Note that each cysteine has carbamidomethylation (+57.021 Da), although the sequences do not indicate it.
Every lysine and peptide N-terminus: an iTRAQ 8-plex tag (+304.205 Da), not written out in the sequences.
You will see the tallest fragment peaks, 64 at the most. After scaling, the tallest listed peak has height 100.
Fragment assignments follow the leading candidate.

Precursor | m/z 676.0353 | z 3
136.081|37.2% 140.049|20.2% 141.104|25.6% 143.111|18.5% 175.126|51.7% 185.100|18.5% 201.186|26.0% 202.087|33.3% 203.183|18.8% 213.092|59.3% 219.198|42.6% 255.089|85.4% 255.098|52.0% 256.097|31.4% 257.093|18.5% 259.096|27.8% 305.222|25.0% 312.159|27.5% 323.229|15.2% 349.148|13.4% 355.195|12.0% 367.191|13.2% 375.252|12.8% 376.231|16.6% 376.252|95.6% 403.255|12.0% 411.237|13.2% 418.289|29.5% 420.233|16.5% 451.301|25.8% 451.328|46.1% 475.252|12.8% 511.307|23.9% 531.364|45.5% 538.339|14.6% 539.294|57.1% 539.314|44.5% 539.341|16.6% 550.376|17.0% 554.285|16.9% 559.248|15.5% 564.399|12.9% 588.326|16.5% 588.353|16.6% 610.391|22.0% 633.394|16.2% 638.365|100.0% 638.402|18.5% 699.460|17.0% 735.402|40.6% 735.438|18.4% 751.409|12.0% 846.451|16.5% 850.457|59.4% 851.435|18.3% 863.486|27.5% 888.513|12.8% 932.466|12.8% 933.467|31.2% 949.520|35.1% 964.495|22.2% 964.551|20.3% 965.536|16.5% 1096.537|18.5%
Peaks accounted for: 376.252 b1, 850.457 b5, 539.314 b2, 735.402 y6, 949.520 b6, 863.486 y7, 610.391 a3, 735.438 b4, 588.353 y5, 846.451 y7-NH3
Peptide call: AYVPDVLTQFSNVIR - 99%
Mods: only the fixed ones
Chemical formula: C86[13C]7H148N23[15N]O26
Precursor error: -17.8 ppm
Cleavages seen: 8 of 14
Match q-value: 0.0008
Taxon: Arachis hypogaea
Observed mass: 2025.084 Da
Order not fixed by the main ion series: V3-P4, L7-T8, S11-R15

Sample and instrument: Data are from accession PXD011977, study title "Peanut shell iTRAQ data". Species sampled: Arachis hypogaea. The proteins were cleaved with trypsin. Run on TripleTOF 5600.